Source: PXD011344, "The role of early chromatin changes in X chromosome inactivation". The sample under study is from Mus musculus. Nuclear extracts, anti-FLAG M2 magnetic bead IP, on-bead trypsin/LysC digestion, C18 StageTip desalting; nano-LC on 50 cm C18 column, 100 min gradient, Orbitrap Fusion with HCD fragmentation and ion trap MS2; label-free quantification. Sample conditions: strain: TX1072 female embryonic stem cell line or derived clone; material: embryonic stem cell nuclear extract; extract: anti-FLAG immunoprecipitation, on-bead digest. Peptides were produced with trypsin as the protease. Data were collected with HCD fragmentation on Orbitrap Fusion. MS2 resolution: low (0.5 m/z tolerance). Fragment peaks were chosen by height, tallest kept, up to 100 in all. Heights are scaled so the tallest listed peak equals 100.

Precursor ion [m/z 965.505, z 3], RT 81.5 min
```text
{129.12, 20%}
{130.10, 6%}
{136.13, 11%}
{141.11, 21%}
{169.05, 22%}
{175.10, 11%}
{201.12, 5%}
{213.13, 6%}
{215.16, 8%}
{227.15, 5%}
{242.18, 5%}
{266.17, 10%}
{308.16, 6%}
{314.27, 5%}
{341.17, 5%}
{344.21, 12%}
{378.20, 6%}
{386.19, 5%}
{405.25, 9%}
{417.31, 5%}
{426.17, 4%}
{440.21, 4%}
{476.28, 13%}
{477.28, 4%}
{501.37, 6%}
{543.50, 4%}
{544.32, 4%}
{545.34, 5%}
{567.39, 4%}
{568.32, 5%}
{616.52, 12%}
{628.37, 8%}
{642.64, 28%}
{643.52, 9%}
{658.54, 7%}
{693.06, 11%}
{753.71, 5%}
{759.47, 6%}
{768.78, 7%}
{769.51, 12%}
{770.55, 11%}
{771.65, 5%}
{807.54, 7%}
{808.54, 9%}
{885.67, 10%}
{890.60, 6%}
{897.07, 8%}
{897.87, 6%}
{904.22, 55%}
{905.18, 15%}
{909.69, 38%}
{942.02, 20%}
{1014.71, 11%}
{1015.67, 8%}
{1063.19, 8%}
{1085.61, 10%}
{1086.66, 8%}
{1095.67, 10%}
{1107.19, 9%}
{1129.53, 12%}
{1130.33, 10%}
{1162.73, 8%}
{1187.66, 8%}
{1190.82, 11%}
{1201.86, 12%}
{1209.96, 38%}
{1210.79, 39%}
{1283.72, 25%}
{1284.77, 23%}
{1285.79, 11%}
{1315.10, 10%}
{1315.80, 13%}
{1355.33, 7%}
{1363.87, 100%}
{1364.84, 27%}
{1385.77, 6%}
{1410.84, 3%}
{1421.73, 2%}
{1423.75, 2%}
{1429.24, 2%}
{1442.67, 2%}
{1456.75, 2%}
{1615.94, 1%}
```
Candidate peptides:
1) APPPLPPVYSMETETPTAEDIQ(+0.98)LLKR (confidence 85%)
Molecular formula: C130H208N30O42S
Bond coverage: 11 of 25
Protein: Serine/threonine-protein phosphatase 2A 56 kDa regulatory subunit (Ppp2r5d, Q7TNL5)
Position in protein: 517-542
Neutral mass: 2893.493 Da
Fragment assignments: y1 +R (175.10) | y5 (658.54) | y6++ +I (386.19) | y10 (1187.66) | y12 +TP (1385.77) | y14 +TE (1615.94) | y14++ (808.54) | y21++ (1209.96) | y23++ +PL (1315.10) | y24++ +P (1363.87) | y24+++ (909.69) | y25+++ +P (942.02) | b2 +AP (169.05) | b3 +P (266.17) | b5 +PL (476.28) | b8 +PPV (769.51) | a2 (141.11) | a6 (545.34) | imm. Y (136.13) | b5 13C (477.28)